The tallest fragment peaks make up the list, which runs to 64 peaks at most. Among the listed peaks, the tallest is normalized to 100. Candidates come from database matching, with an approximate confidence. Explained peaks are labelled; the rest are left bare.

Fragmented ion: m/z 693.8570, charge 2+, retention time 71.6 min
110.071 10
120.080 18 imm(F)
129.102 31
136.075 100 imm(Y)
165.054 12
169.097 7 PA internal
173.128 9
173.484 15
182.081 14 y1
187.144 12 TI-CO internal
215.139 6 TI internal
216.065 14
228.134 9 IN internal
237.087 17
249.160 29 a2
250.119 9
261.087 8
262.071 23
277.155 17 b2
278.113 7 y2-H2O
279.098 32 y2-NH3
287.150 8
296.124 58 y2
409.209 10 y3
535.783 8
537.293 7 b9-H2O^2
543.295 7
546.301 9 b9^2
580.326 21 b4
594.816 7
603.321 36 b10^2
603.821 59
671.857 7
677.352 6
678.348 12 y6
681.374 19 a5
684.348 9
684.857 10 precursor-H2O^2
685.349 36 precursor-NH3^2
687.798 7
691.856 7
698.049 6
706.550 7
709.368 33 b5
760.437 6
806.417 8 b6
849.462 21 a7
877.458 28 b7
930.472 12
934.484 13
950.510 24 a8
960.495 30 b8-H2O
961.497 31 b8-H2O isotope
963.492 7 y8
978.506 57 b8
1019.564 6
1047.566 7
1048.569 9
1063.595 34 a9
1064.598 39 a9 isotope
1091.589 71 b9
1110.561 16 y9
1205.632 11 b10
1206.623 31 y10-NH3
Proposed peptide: YLFREPATINY (very high)
Chemical formula: C66H95N15O18 | Theoretical neutral mass: 1385.6980 Da | Intensity explained: 73% | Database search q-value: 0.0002 | Neutral mass: 1385.699 Da | Order not shown by the fragments: Y1-L2

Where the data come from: The sample derives from Homo sapiens. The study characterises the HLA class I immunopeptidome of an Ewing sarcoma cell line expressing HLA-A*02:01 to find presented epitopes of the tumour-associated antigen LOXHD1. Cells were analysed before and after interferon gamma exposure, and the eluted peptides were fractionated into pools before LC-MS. Conditions of this sample: run type: fraction series; strain: SK-N-MC expressing HLA-A*02:01; material: cells; health: Ewing sarcoma; treatment: interferon gamma; dose: 100 IU/mL; time: 24 h; extract: HLA class I peptides (bb7.2 immunoprecipitation); fraction: 3. Undigested sample; no protease applied. Instrument: Orbitrap Fusion, HCD.